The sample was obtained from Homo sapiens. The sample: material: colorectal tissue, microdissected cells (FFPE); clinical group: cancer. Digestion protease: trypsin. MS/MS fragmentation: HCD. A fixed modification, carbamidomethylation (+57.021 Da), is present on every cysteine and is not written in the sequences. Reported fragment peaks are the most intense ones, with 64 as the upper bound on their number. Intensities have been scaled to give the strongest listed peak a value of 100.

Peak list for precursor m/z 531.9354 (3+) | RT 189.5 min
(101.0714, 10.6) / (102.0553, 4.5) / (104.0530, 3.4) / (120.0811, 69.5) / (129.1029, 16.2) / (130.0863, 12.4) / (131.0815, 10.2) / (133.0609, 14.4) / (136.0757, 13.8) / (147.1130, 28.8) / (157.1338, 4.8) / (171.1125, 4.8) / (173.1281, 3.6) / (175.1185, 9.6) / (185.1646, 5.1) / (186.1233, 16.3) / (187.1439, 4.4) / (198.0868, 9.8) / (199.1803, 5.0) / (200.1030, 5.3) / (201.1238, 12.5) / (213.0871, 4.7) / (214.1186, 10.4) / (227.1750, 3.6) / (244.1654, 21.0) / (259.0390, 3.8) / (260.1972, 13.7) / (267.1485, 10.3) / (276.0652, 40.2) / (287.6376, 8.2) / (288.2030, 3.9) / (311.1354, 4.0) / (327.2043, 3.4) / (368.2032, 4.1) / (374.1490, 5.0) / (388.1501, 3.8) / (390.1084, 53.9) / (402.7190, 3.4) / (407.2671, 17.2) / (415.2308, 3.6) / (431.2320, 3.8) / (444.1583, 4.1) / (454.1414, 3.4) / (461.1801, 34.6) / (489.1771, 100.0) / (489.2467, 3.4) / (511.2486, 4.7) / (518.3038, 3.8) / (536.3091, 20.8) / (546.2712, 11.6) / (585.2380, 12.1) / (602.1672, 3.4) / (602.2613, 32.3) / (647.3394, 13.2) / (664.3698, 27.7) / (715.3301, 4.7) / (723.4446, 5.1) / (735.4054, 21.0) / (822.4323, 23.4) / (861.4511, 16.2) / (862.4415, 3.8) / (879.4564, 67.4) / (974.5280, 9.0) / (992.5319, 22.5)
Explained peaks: 147.1130: y1+ +K, 260.1972: y2+ +L, 407.2671: y3+ +F, 536.3091: y4+ +E, 664.3698: y5+ +Q, 735.4054: y6+ +A, 368.2032: y6++, 822.4323: y7+ +S, 879.4564: y8+ +G, 276.0652: b2+ +DC, 390.1084: b3+ +N, 489.1771: b4+ +V, 602.2613: b5+ +I, 129.1029: y1-H2O+, 130.0863: y1-NH3+, 647.3394: y5-NH3+, 402.7190: y7-H2O++, 861.4511: y8-H2O+, 431.2320: y8-H2O++, 974.5280: y9-H2O+, 585.2380: b5-NH3+, 461.1801: a4+, 171.1125: int LG, 186.1233: int NV-CO, 199.1803: int IL-CO, 200.1030: int AQ, 214.1186: int NV, 227.1750: int IL, 327.2043: int NVI, 374.1490: int CNV, 101.0714: immonium Q, 102.0553: immonium E, 120.0811: immonium F
Sequences that fit:
1. DCNVILGSAQEFLK, probability 99%
Formula: C69H112N18O23S
Precursor error: -1.5 ppm
Share of listed intensity explained: 76%
Source protein: N-alpha-acetyltransferase 38, NatC auxiliary subunit (NAA38, Q9BRA0)
Neutral mass: 1592.784 Da
Order taken from the database: D1-C2